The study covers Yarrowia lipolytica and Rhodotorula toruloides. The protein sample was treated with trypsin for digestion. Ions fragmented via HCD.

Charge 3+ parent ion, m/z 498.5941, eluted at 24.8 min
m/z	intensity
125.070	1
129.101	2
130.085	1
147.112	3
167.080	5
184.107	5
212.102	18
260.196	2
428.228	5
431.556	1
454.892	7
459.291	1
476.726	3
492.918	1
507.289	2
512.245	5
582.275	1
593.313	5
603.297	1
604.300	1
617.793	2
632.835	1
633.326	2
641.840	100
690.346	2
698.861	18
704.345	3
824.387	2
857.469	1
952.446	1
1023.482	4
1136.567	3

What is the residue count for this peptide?
Residues: 14.

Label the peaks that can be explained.
- 641.840: y12²⁺
- 212.102: b2
- 698.861: y13²⁺
- 184.107: a2
- 593.313: y11²⁺
- 428.228: y12³⁺
- 147.112: y1
- 507.289: y9²⁺
- 617.793: b12²⁺
- 633.326: y12-NH3²⁺
- 260.196: y2
- 129.101: y1-H2O
- 690.346: y13-NH3²⁺
- 130.085: y1-NH3
- 492.918: p-NH3³⁺
- 632.835: y12-H2O²⁺
- 582.275: b11²⁺
- 857.469: y8
- 459.291: y4

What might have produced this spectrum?
#1 PNPGDRPTAEQALK	secure